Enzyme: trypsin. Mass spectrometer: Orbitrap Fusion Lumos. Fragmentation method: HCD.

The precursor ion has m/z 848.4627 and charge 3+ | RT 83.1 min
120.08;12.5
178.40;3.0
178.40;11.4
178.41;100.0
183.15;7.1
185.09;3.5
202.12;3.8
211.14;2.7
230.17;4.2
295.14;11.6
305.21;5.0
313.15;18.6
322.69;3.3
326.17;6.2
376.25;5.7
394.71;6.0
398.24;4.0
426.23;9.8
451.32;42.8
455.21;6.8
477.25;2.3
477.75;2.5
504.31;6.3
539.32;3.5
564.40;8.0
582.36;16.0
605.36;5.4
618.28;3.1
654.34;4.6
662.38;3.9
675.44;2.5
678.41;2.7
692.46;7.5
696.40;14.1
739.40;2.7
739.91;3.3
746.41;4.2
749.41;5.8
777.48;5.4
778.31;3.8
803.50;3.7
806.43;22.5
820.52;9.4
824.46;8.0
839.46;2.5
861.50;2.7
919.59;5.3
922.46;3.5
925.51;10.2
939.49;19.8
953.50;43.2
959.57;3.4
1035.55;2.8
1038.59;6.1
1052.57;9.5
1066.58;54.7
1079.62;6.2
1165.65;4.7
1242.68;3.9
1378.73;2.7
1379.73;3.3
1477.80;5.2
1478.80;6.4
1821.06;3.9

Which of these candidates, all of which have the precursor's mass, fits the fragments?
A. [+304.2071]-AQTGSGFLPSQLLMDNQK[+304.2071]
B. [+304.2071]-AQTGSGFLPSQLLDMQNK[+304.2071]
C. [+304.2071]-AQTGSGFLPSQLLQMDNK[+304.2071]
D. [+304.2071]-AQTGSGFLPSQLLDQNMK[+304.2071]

D. Per candidate, the matched b and y ions number 15 for A, 16 for B, 15 for C and 18 for D.

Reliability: 99%
Interpreted peaks:
y1	451.32
y2	582.36
y3	696.40
y4	824.46
y5	939.49
y6	1052.57
y7	1165.65
y10	1477.80
y10^2	739.40
b1	376.25
b2	504.31
b3	605.36
b4	662.38
b5	749.41
b6	806.43
b7	953.50
b8	1066.58
b11	1378.73
y5-NH3	922.46
y6-NH3	1035.55
a7	925.51
a8	1038.59
internal-LP-CO	183.15
internal-PS	185.09
internal-LP	211.14
internal-PSQ-H2O	295.14
internal-PSQ	313.15
internal-LPSQ	426.23
internal-PSQLL	539.32
internal-PSQLLD	654.34
imm(F)	120.08
intact tag	305.21
y10^2+i	739.91
b11+i	1379.73
y10+i	1478.80